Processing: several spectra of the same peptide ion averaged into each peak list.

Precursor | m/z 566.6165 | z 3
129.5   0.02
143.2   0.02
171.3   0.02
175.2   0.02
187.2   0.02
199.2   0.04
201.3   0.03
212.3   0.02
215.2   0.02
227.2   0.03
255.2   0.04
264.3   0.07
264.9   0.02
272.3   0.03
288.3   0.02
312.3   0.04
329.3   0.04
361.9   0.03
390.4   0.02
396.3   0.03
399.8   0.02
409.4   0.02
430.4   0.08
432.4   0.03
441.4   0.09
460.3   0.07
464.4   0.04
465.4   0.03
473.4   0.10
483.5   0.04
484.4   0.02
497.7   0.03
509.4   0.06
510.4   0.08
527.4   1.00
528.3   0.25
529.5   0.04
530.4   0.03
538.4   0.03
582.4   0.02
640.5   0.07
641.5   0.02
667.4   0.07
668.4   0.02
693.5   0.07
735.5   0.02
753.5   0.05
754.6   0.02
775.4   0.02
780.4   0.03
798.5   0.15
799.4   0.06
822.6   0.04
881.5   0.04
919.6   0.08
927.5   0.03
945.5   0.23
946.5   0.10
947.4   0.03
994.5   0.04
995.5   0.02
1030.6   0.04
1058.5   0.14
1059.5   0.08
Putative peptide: GLTHEEMM(ox)LLPTGPR
Reliability: almost certain
Close rivals: n/a
PTMs: oxidation on M8
Explained intensity: 69%
Cleavages seen: 11 of 14
Order not shown by the fragments: G1-L2, T3-H4, G13-P14
Peak labels:
143.2  a2
171.3  b2
175.2  y1
264.3  y5 2+
312.3  y3-NH3
329.3  y3
399.8  b7 2+
409.4  b4
430.4  y4
473.4  b8 2+
509.4  y5-H2O
527.4  y5
528.3  y5 M+1
538.4  b5
640.5  y6
641.5  y6 M+1
667.4  b6
668.4  b6 M+1
753.5  y7
754.6  y7 M+1
780.4  b7-H2O
798.5  b7
799.4  b7 M+1
927.5  b8-H2O
945.5  b8
946.5  b8 M+1
1058.5  b9
1059.5  b9 M+1

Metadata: The biological material was derived from Zea mays. Acquired with HCD fragmentation. Fragment m/z values are accurate only to about 0.5.